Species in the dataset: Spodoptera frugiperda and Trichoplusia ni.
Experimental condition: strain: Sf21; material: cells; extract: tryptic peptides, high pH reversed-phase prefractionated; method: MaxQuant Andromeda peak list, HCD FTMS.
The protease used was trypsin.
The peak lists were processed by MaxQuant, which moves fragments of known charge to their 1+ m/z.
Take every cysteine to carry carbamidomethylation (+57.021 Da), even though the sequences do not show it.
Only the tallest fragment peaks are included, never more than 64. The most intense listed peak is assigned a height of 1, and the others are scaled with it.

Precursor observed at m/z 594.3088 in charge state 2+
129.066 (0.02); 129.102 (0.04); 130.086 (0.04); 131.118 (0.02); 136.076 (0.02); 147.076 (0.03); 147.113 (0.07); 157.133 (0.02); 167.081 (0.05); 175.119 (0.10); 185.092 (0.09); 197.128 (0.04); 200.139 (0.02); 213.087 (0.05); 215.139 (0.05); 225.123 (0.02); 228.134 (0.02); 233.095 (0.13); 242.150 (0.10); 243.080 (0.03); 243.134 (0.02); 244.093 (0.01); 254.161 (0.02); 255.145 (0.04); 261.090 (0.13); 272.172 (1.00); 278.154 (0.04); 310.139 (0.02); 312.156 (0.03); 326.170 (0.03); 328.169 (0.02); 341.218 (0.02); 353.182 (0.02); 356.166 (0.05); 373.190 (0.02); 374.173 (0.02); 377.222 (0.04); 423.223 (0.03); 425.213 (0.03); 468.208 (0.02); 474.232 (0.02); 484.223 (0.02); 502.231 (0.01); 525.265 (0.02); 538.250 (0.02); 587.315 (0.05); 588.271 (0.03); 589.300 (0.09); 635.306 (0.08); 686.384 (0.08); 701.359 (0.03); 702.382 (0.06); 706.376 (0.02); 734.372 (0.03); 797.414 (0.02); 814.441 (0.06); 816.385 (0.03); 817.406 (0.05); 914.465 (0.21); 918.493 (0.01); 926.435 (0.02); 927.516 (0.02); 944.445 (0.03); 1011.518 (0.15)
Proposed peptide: EMIQVLSDPR
Match confidence: 99%
Competing matches: nothing close
Mods: none
Chemical formula: C50H86N14O17S
Backbone bonds with an ion: 7 of 9
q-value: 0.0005
Stretches of unproven order: E1-M2, S7-D8
Peak assignments: y1 175.119, y2 272.172, y4 474.232, y5 587.315, y6 686.384, y7 814.441, b2 261.090, b3 374.173, b4 502.231, y2-H2O 254.161, y2-NH3 255.145, y7-NH3 797.414, b2-H2O 243.080, b3-H2O 356.166, b4-H2O 484.223, a2 233.095, internal DP-CO 185.092, internal QV-CO 200.139, internal DP 213.087, internal QV 228.134, internal IQ 242.150, internal IQV 341.218, internal MIQ 373.190